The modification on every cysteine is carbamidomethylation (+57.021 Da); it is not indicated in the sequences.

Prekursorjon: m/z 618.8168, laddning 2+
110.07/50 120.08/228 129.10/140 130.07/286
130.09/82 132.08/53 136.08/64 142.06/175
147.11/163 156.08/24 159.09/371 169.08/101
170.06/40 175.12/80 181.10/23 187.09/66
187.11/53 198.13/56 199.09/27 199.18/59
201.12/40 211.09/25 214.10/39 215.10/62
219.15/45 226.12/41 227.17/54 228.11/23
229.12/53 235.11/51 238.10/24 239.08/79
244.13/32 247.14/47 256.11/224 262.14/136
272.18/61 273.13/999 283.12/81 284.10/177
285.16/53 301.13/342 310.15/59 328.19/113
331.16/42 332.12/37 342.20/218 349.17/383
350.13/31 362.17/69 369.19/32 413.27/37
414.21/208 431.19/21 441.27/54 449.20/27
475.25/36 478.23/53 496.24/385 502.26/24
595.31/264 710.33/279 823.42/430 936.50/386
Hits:
1. NWLLDVFSDK	99%
PTMs: none; Elemental formula: C58H85N13O17; Theoretical neutral mass: 1235.6186 Da; Share of listed intensity explained: 78%; Backbone bonds with an ion: 8 of 9; Measured neutral mass: 1235.619 Da; Order not shown by the fragments: N1-W2
Labelled peaks: 120.08 [immonium F]; 129.10 [y1-H2O]; 130.09 [y1-NH3]; 147.11 [y1]; 159.09 [immonium W]; 187.11 [internal DV-CO]; 199.18 [internal LL-CO]; 201.12 [internal LD-CO]; 215.10 [internal DV]; 219.15 [internal VF-CO]; 227.17 [internal LL]; 229.12 [internal LD]; 235.11 [internal FS]; 244.13 [y2-H2O]; 247.14 [internal VF]; 262.14 [y2]; 273.13 [a2]; 283.12 [b2-H2O]; 284.10 [b2-NH3]; 301.13 [b2]; 328.19 [internal LDV]; 331.16 [y3-H2O]; 332.12 [internal FSD-H2O]; 342.20 [internal LLD]; 349.17 [y3]; 350.13 [internal FSD]; 362.17 [internal DVF]; 414.21 [b3]; 441.27 [internal LLDV]; 449.20 [internal DVFS]; 475.25 [internal LDVF]; 478.23 [y4-H2O]; 496.24 [y4]; 595.31 [y5]; 710.33 [y6]; 823.42 [y7]; 936.50 [y8]

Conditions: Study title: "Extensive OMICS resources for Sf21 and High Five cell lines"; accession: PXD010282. The study's record names Spodoptera frugiperda and Trichoplusia ni. Sample details: strain: Sf21; material: cells; extract: tryptic peptides, high pH reversed-phase prefractionated; method: MaxQuant Andromeda peak list, HCD FTMS. Enzyme used for proteolysis: trypsin. Note that fragments of known charge are reported as if singly charged.